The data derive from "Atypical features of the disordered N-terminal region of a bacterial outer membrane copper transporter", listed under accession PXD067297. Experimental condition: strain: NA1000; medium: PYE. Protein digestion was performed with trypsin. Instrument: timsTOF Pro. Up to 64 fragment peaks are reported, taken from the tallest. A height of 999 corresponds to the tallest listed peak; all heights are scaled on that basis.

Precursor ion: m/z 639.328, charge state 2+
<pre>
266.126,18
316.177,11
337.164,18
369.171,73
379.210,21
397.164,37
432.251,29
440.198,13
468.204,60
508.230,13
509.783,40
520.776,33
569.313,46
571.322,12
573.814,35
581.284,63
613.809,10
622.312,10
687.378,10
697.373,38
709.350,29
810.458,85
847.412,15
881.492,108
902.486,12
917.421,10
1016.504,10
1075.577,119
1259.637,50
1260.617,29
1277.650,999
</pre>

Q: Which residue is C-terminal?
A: Arginine, symbol R.

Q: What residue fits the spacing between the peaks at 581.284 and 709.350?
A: The step is 128.066; glutamine (Q) has residue mass 128.059 and matches it.

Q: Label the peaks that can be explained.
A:
432.251 → y4
569.313 → y5
697.373 → y6
810.458 → y7
881.492 → y8
509.783 → y9++
1075.577 → y10
573.814 → y11++
397.164 → b4
468.204 → b5
581.284 → b6
709.350 → b7
1016.504 → b10
369.171 → a4
1277.650 → precursor
266.126 → AGH internal
337.164 → QHA internal
379.210 → IQH internal

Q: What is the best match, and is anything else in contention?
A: MAGHAIQHAVSR
ID confidence: 0.99

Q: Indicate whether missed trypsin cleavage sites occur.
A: None present.

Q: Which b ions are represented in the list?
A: b4, b5, b6, b7 and b10.